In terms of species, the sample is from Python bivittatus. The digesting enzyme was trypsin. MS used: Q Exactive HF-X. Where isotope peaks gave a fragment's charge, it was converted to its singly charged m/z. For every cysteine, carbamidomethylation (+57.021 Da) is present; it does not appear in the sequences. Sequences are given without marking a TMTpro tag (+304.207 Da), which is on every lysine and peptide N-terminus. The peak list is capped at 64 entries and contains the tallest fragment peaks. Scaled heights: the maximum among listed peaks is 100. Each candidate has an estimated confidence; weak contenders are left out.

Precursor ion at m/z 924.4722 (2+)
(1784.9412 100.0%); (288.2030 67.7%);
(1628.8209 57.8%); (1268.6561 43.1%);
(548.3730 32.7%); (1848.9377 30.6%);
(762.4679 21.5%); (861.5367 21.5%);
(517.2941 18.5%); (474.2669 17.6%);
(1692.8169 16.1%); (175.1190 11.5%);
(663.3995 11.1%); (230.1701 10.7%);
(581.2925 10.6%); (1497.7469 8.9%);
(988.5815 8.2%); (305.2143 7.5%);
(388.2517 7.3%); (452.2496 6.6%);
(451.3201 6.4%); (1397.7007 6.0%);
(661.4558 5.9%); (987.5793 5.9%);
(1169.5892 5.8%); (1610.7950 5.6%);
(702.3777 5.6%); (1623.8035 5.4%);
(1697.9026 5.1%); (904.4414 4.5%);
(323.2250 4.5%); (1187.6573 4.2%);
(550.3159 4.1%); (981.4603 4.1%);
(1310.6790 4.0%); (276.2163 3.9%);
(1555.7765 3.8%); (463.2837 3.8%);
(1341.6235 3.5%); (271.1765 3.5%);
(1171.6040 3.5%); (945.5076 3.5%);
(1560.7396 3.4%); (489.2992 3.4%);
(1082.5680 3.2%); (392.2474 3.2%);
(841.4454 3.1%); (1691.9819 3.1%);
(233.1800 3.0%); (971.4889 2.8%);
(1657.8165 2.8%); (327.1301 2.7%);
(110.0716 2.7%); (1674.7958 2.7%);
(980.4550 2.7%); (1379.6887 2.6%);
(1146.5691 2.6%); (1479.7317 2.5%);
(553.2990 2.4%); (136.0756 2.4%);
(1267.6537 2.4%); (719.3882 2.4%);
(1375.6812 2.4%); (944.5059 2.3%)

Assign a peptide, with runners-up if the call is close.
M[+15.9949]EPPEIELDADLR, probability 99%

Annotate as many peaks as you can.
288.2030 [y2], 517.2941 [b2-CH4SO], 474.2669 [y4], 175.1190 [y1], 581.2925 [b2], 305.2143 [intact tag], 452.2496 [b1], 702.3777 [y6], 904.4414 [b5], 1310.6790 [b9-CH4SO], 271.1765 [y2-NH3], 1560.7396 [b11], 1082.5680 [b7-CH4SO], 1146.5691 [b7], 553.2990 [a2], 1267.6537 [y11], 944.5059 [y8]